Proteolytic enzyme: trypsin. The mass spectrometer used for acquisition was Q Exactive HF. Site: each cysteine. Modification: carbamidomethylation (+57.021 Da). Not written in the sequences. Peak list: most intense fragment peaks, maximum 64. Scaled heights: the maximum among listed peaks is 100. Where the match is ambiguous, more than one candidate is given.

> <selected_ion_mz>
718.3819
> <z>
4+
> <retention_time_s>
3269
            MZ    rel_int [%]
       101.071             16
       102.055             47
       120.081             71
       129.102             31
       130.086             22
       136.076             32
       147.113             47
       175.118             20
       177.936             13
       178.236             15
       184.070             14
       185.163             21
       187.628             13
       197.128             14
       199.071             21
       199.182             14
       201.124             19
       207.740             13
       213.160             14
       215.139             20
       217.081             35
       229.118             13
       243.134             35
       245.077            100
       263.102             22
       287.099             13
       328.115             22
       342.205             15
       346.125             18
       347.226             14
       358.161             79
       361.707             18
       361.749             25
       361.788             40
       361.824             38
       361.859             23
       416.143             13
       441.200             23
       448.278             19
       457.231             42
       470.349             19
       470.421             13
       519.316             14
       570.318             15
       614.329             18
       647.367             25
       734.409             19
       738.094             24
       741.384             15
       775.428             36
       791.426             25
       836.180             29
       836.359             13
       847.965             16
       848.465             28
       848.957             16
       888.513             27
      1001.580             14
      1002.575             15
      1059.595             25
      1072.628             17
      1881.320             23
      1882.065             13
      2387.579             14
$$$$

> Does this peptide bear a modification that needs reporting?
No, there is none to report.

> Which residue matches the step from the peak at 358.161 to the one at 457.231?
That is a gap of 99.070, so it matches valine (V) (residue mass 99.068).

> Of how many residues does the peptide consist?
Length: 27 residues.

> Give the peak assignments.
imm(Q) at 101.07; imm(E) at 102.06; y1-H2O at 129.10; y1-NH3 at 130.09; y1 at 147.11; a2 at 217.08; b2 at 245.08; GND internal at 287.10; y3 at 347.23; b3 at 358.16; EGND internal at 416.14; y4 at 448.28; b4 at 457.23; y5 at 519.32; b5 at 570.32; y6 at 647.37; y7 at 775.43; y8 at 888.51; y9 at 1001.58; y9 iso1 at 1002.58; y10 at 1072.63

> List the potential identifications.
DELVLEGNDIELVSNSAALIQQATTVK, probability 99%

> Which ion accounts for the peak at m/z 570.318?
Assignment for m/z 570.318: b5, i.e. the first 5 residues (DELVL), charge 1+.

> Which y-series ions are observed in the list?
y1, y3, y4, y5, y6, y7, y8, y9 and y10.